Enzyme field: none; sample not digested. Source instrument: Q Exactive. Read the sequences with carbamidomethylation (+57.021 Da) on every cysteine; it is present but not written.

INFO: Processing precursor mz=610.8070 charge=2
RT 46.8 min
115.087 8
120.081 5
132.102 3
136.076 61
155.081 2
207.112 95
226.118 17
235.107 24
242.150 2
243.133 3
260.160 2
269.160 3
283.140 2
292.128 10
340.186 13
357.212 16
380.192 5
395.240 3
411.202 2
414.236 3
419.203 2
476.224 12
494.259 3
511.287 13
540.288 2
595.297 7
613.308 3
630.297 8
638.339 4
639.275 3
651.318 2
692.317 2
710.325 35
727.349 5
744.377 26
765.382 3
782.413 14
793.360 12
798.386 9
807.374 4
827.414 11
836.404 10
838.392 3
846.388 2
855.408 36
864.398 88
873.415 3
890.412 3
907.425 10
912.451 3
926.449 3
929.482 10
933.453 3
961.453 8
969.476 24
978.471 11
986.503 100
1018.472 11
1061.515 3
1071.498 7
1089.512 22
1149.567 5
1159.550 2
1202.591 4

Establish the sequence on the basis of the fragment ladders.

Precursor m/z = 610.8070, charge = 2+, neutral mass = 1219.599 Da.

y series, read from the C-terminus, beginning at water plus a proton (19.018):
y1 132.102: +113.084 = L/I
y2 260.160: +128.058 = Q
y3 357.212: +97.052 = P
y4 414.236: +57.024 = G
y5 511.287: +97.051 = P
y7 782.413: +271.126 = maybe D + R; order not shown
y8 929.482: +147.069 = F
y9 986.503: +57.021 = G
y10 1149.567: +163.064 = Y
Step from the final y ion to the whole peptide (MH+): 71.04 = A

Reading from the N-terminal end, the b series starts at a proton (1.007):
b2 235.107: +234.100 = maybe A + Y, or F + S, or H + P; order not shown
b3 292.128: +57.021 = G
b5 595.297: +303.169 = maybe F + R; order not shown
b6 710.325: +115.028 = D
b7 807.374: +97.049 = P
b8 864.398: +57.024 = G
b9 961.453: +97.055 = P
b10 1089.512: +128.059 = Q
(MH+ - H2O) less the final b ion: 113.08 = L/I

From b 595.297, y 782.413 and the neutral mass: 156.10 = R

AYGFRDPGPQL, calculated mass 1219.599 Da, is the peptide that was matched. The ladders do not distinguish L from I.

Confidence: very strong
Interpreted peaks:
132.102	y1
260.160	y2
357.212	y3
414.236	y4
511.287	y5
782.413	y7
929.482	y8
986.503	y9
1149.567	y10
235.107	b2
292.128	b3
595.297	b5
710.325	b6
807.374	b7
864.398	b8
961.453	b9
1089.512	b10
242.150	y2-H2O
243.133	y2-NH3
340.186	y3-NH3
494.259	y5-NH3
765.382	y7-NH3
912.451	y8-NH3
969.476	y9-NH3
692.317	b6-H2O
846.388	b8-H2O
1071.498	b10-H2O
207.112	a2
836.404	a8
933.453	a9
1061.515	a10
155.081	int PG
226.118	int PQ
283.140	int GPQ
380.192	int PGPQ
419.203	int FRD
476.224	int GFRD
120.081	immonium F
136.076	immonium Y